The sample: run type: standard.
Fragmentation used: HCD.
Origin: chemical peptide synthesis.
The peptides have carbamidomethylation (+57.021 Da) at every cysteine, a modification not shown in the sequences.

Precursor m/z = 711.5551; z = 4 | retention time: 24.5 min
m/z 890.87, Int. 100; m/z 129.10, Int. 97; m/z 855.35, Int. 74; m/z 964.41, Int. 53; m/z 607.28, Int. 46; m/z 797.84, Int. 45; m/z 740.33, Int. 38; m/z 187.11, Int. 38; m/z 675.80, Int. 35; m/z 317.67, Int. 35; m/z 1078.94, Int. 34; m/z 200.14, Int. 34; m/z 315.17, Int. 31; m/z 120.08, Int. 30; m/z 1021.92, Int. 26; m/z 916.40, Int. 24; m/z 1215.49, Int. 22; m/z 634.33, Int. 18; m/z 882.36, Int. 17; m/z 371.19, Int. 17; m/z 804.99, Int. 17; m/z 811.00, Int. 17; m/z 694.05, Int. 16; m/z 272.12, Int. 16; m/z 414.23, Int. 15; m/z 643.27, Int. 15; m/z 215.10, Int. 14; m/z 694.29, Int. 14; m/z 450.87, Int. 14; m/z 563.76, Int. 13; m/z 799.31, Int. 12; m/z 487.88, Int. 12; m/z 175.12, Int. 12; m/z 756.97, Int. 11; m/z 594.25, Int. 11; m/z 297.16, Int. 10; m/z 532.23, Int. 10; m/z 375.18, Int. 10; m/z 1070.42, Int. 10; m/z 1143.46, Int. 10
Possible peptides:
* AKDVGSENDFADDEHSTFEDSESRR (confidence 0.99)
Mods: none
Chemical formula: C115H171N35O50
Precursor error: -0.0 ppm
Share of listed intensity explained: 79%
Backbone bonds with an ion: 17 of 24
Order taken from the database: A1-K2, G5-S6, T17-E19, S21-R24
Fragment matches: 120.08 is Imm-F | 175.12 is y1 | 187.11 is internal DV-CO | 200.14 is b2 | 215.10 is internal DV | 272.12 is internal DVG | 297.16 is b3-H2O | 315.17 is b3 | 317.67 is y5++ | 375.18 is y6++ | 414.23 is b4 | 450.87 is y11+++ | 563.76 is y9++ | 594.25 is y15+++ | 607.28 is y10++ | 634.33 is y5 | 643.27 is y16+++ | 675.80 is y11++ | 740.33 is y12++ | 797.84 is y13++ | 855.35 is y14++ | 882.36 is y15-NH3++ | 890.87 is y15++ | 916.40 is b9 | 964.41 is y16++ | 1021.92 is y17++ | 1070.42 is y18-NH3++ | 1078.94 is y18++ | 1143.46 is y19++ | 1215.49 is y21++